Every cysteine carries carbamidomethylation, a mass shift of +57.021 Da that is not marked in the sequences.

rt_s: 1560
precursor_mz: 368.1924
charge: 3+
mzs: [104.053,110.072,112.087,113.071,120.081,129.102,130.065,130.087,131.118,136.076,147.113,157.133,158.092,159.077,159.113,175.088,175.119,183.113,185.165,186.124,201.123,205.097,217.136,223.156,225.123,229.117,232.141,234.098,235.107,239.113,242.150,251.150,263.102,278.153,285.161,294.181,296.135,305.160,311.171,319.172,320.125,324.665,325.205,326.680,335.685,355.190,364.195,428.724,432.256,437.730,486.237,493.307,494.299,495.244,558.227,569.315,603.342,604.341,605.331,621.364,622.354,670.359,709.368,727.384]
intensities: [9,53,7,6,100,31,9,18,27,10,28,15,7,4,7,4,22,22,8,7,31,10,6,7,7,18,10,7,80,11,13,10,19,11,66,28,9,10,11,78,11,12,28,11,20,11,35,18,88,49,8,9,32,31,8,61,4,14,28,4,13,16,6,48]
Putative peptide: IDFGTHISGR (high)
Modifications: none
Chemical formula: C48H75N15O15
Error: -1.2 ppm
Intensity explained: 68%
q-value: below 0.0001
Peak labels: y1 = 175.119, y2 = 232.141, y3 = 319.172, y4 = 432.256, y5 = 569.315, y5²⁺ = 285.161, y6 = 670.359, y6²⁺ = 335.685, y7 = 727.384, y7²⁺ = 364.195, y8²⁺ = 437.730, y9²⁺ = 495.244, b2 = 229.117, y1-NH3 = 158.092, y6-H2O²⁺ = 326.680, y7-H2O = 709.368, y7-H2O²⁺ = 355.190, y8-H2O²⁺ = 428.724, y9-H2O²⁺ = 486.237, a2 = 201.123, GT internal = 159.077, FG internal = 205.097, HI-CO internal = 223.156, DF-CO internal = 235.107, TH internal = 239.113, HI internal = 251.150, DF internal = 263.102, GTH internal = 296.135, DFG internal = 320.125, imm. H = 110.072, imm. R-NH3 = 112.087, imm. F = 120.081

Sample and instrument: Source organism: Homo sapiens. Sample details: strain: U2OS; material: cells. Digested with trypsin. MS/MS acquired on Q Exactive.